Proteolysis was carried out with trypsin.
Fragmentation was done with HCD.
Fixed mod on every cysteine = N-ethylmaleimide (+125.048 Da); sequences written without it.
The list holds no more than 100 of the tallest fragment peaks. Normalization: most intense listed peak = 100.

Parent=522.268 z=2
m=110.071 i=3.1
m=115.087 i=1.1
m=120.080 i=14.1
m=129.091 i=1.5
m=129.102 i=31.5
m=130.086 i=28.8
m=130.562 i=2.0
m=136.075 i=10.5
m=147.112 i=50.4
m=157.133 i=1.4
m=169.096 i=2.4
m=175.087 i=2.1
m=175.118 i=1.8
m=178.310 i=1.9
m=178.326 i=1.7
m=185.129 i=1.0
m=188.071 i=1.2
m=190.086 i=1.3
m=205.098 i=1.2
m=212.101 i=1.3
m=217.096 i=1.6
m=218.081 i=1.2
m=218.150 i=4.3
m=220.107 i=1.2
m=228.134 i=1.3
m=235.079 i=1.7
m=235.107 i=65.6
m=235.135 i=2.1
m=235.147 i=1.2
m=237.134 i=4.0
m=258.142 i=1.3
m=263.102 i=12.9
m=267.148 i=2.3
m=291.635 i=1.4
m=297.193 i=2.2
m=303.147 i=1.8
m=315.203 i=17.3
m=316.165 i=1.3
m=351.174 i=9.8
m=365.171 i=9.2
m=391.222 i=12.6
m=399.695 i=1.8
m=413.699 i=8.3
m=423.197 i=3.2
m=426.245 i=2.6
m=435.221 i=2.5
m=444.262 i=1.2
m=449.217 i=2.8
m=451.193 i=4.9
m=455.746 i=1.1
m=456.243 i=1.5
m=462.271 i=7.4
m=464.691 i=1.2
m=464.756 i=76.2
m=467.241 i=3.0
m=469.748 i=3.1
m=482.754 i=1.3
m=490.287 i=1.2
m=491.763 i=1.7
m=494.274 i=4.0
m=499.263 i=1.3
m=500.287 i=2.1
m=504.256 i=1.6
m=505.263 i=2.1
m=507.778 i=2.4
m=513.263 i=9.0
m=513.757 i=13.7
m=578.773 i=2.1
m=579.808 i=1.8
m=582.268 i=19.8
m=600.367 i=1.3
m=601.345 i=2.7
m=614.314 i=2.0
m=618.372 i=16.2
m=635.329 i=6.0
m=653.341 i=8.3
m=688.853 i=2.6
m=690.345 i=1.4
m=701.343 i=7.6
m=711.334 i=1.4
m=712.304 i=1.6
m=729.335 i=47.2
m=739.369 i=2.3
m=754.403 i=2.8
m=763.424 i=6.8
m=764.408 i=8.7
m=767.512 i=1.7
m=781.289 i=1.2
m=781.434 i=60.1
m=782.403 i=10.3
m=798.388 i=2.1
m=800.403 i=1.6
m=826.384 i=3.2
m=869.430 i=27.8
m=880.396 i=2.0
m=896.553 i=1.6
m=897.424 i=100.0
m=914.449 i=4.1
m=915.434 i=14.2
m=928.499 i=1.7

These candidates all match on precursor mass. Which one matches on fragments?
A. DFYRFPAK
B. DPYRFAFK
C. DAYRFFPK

A (DFYRFPAK).

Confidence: 0.99
What each peak is: {"F immonium": 120.08, "y1-18": 129.10, "y1-17": 130.09, "Y immonium": 136.08, "y1": 147.11, "int(PA)": 169.10, "y2": 218.15, "a2": 235.11, "b2": 263.10, "b4^2+": 291.64, "y3-18": 297.19, "y3": 315.20, "int(FPA)": 316.17, "b5^2+": 365.17, "y6^2+": 391.22, "b6^2+": 413.70, "y4-18": 444.26, "b7^2+": 449.22, "y7-17^2+": 456.24, "y4": 462.27, "y7^2+": 464.76, "int(FYR)": 467.24, "prec-18^2+": 513.26, "prec-17^2+": 513.76, "b4": 582.27, "y5-17": 601.35, "y5": 618.37, "a5": 701.34, "b5-17": 712.30, "b5": 729.34, "y6-17": 764.41, "y6": 781.43, "a6": 798.39, "b6": 826.38, "a7": 869.43, "b7-17": 880.40, "b7": 897.42, "y7": 928.50}